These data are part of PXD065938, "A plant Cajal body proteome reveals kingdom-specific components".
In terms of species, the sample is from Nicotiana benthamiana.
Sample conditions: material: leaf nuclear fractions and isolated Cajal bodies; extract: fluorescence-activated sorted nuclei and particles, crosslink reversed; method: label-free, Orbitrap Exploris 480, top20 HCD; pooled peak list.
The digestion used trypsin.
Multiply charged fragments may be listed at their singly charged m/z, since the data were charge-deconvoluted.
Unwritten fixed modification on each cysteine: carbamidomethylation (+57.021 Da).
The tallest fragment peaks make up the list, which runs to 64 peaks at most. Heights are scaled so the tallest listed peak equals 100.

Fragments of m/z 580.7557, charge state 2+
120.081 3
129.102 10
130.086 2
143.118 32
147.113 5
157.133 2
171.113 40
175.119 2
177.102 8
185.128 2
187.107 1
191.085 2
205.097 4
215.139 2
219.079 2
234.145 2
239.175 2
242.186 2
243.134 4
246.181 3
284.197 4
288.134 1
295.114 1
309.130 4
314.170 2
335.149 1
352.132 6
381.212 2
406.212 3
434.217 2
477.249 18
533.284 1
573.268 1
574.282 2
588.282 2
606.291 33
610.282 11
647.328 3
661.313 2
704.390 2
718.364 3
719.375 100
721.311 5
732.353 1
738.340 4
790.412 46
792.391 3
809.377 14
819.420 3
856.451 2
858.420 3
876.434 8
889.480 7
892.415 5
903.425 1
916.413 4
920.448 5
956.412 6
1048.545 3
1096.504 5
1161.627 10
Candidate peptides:
1) GFM(+15.99)AQGGDFSK [confident, 99%]
Molecular formula: C50H73N13O17S
Calculated monoisotopic mass: 1159.4968 Da
Error: +0.0 ppm
Explained intensity: 19%
Cleavages seen: 7 of 10
Precursor neutral mass: 1159.497 Da
Order not fixed by the main ion series: G1-F2, G6-D8
Peak labels: imm(F) = 120.08, y1-H2O = 129.10, y1-NH3 = 130.09, y1 = 147.11, a2 = 177.10, b2 = 205.10, y2 = 234.15, b3-CH4SO = 288.13, b3 = 352.13, y3 = 381.21, y6 = 610.28, y7-NH3 = 721.31, y7 = 738.34, y8 = 809.38, y9-CH4SO = 892.42, y9 = 956.41